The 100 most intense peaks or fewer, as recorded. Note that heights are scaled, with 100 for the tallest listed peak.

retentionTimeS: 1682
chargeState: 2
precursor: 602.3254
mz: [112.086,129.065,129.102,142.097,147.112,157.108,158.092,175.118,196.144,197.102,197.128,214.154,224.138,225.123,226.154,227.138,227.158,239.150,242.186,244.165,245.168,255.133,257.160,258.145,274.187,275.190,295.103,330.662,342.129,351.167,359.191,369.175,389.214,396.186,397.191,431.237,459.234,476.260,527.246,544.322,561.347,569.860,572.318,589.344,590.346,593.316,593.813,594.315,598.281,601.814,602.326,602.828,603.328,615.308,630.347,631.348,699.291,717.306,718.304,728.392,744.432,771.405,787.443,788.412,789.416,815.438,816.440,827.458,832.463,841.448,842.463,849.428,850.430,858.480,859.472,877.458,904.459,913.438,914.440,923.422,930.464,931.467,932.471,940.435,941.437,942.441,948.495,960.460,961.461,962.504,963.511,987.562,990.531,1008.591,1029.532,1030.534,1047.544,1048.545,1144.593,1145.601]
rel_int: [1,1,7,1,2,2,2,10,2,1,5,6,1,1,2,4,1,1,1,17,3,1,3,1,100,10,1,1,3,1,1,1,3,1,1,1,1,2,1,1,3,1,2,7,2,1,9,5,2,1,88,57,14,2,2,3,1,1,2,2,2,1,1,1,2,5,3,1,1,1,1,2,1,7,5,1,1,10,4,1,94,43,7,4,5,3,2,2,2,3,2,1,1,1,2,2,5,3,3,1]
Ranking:
1. RGYVIPEDVR, near certain, 99%
Modified residues: none
Molecular formula: C53H86N16O16
Calculated mass: 1202.6408 Da
Matched intensity: 79%
Cleavages seen: 8 of 9
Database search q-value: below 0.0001
Source protein: ATPase associated with various cellular activities, AAA_3 (Fjoh_0715, A5FM23)
Taxon: Flavobacterium johnsoniae
Fragment assignments: 274.187 is y2, 930.464 is b8, 602.326 is precursor²⁺, 602.828 is precursor²⁺ 13C, 931.467 is b8 13C, 603.328 is precursor²⁺ 13C2, 913.438 is b8-NH3, 175.118 is y1, 275.190 is y2 13C, 593.813 is precursor-NH3²⁺, 932.471 is b8 13C2, 589.344 is b5, 1047.544 is y9, 815.438 is b7, 594.315 is precursor-NH3²⁺ 13C, 914.440 is b8-NH3 13C, 389.214 is y3, 561.347 is a5, 816.440 is b7 13C, 257.160 is y2-NH3, 342.129 is int PED, 1048.545 is y9 13C, 590.346 is b5 13C, 157.108 is y1-H2O, 572.318 is b5-NH3, 615.308 is y5, 728.392 is y6, 1030.534 is b9 13C, 1029.532 is b9, 158.092 is y1-NH3, 598.281 is y5-NH3, 476.260 is b4, 827.458 is y7, 787.443 is a7, 459.234 is b4-NH3, 197.102 is b2-NH3, 990.531 is y8, 593.316 is precursor-H2O²⁺, 112.086 is immonium R-NH3
Likely co-fragmented peptide: QIGDGTGTLDPK/2 at m/z 601.30, with 147.112 is y1, 244.165 is y2, 359.191 is y3, 630.347 is y6, 788.412 is y8, 960.460 is y10

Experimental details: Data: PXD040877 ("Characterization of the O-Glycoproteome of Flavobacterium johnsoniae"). The sample under study is from Flavobacterium johnsoniae UW101. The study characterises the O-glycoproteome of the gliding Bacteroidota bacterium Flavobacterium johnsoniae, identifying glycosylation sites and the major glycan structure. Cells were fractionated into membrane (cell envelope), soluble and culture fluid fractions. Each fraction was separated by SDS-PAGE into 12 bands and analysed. Recorded for this sample: strain: UW101; extract: SDS-PAGE gel bands, trypsin digest. The sample was digested using trypsin. Instrument of acquisition: Orbitrap Fusion Lumos.